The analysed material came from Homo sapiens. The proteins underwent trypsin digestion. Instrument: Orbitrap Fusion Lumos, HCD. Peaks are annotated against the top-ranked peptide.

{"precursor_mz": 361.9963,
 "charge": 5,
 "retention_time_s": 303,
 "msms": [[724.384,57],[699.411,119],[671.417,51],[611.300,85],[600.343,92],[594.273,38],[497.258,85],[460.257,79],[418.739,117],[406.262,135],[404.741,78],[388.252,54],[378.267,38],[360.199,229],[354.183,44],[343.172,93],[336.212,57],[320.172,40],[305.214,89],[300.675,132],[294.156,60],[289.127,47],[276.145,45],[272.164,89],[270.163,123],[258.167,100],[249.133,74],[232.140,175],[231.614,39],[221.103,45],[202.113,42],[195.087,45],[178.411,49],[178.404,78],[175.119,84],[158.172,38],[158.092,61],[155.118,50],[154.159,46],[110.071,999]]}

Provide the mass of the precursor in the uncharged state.
1804.945 Da, found by subtracting 1.00728 from the m/z and multiplying the difference by 5.

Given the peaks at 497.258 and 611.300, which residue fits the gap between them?
gap=114.042; residue=asparagine (N); residue mass=114.043

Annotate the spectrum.
- y1, 175.119
- y2, 232.140
- y3, 360.199
- y4, 497.258
- y4++, 249.133
- y5, 611.300
- y6, 724.384
- b1, 406.262
- b2++, 272.164
- b3, 600.343
- b3++, 300.675
- b4, 699.411
- b5++, 418.739
- y1-NH3, 158.092
- y3-NH3, 343.172
- y5-NH3, 594.273
- y6-NH3++, 354.183
- a1, 378.267
- a4, 671.417
- internal-HG, 195.087
- internal-HGV, 294.156
- imm(H), 110.071
- cleaved tag, 305.214

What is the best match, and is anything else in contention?
1. [TMTpro]-THGVHM[Oxidation]VLNHQGR | 99%

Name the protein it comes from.
Epithelial splicing regulatory protein 1 (ESRP1, Q6NXG1), residues 474 to 486.

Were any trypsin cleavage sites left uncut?
Count: 0.

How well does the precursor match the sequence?
Taking 361.9961 as the calculated m/z, the error equals +0.6 ppm.